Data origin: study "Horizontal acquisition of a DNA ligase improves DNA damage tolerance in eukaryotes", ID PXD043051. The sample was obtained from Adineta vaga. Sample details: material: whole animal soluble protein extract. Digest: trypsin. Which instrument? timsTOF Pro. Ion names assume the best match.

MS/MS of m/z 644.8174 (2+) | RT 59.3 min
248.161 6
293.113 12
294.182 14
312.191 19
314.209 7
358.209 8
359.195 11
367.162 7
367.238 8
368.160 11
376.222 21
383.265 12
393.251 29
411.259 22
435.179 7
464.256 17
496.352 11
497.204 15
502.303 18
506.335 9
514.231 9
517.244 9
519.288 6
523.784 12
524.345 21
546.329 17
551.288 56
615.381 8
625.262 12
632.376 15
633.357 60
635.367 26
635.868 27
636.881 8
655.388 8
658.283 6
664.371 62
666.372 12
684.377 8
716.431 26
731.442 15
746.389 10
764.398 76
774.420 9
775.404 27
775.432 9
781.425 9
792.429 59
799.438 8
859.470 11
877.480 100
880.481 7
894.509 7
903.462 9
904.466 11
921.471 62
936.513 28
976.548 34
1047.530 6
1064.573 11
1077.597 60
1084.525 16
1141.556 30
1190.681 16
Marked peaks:
464.256 y4
551.288 y5
664.371 y6
792.429 y7
921.471 y8
1084.525 y9
1141.556 y10
368.160 b3
497.204 b4
625.262 b5
774.420 y7-H2O
775.404 y7-NH3
903.462 y8-H2O
Candidate: FGYEQLSSMVK
Probability correct: 99%
Lower-ranked matches: none
Molecular formula: C58H89N13O18S
Order taken from the database: S8-K11